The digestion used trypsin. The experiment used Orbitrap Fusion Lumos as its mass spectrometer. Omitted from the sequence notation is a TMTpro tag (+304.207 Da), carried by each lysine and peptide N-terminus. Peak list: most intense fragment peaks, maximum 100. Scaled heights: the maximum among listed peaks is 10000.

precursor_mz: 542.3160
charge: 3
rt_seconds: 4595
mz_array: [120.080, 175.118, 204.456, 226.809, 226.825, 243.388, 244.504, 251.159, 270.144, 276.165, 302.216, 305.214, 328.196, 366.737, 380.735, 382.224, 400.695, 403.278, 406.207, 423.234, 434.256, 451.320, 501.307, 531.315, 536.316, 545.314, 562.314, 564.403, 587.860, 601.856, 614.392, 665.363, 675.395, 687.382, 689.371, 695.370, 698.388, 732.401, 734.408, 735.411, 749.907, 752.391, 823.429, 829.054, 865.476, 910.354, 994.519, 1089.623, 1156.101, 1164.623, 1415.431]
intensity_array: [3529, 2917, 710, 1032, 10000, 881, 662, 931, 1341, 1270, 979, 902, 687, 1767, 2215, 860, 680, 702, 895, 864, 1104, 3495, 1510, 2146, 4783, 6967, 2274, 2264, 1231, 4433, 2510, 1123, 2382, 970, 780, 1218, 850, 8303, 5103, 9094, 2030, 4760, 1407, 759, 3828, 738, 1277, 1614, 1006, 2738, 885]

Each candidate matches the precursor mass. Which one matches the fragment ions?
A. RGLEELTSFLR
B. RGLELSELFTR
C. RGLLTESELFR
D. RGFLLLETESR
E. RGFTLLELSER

Select B (RGLELSELFTR). Totals of matched b and y ions: 5 for A, 14 for B, 4 for C, 2 for D and 2 for E.

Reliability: near certain
Annotated peaks: 545.314 = b7^2+, 536.316 = y4, 752.391 = y6, 601.856 = b8^2+, 865.476 = y7, 120.080 = imm. F, 175.118 = y1, 1164.623 = y10, 614.392 = b3-NH3, 675.395 = b9^2+, 380.735 = b4^2+, 1089.623 = b7, 501.307 = b2-NH3, 994.519 = y8, 276.165 = y2, 665.363 = y5, 251.159 = b2-NH3^2+, 305.214 = tag ion, 406.207 = y3-NH3, 423.234 = y3